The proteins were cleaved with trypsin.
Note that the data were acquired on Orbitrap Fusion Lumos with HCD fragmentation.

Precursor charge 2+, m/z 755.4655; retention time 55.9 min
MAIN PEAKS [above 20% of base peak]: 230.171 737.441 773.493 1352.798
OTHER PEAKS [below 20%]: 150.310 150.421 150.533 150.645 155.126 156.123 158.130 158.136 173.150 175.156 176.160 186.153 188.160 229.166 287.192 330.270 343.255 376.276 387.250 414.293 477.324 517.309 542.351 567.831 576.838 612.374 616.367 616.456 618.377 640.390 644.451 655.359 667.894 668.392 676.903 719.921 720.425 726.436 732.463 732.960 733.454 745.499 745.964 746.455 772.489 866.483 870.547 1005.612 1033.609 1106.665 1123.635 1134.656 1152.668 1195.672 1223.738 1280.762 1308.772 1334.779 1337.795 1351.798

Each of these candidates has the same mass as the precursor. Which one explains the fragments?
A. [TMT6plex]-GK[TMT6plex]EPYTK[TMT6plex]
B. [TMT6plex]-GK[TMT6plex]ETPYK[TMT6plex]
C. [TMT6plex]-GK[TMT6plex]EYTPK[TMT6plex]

A

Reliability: 0.99
Fragment ions: 230.171 (tag ion), 287.192 (b1), 376.276 (y1), 477.324 (y2), 517.309 (b5(2+)), 567.831 (b6(2+)), 612.374 (y6(2+)), 616.456 (a2), 640.390 (y3), 644.451 (b2), 737.441 (y4), 745.499 (a3), 746.455 (p-H2O(2+)), 773.493 (b3), 866.483 (y5), 870.547 (b4), 1005.612 (a5), 1033.609 (b5), 1106.665 (a6), 1134.656 (b6), 1223.738 (y6)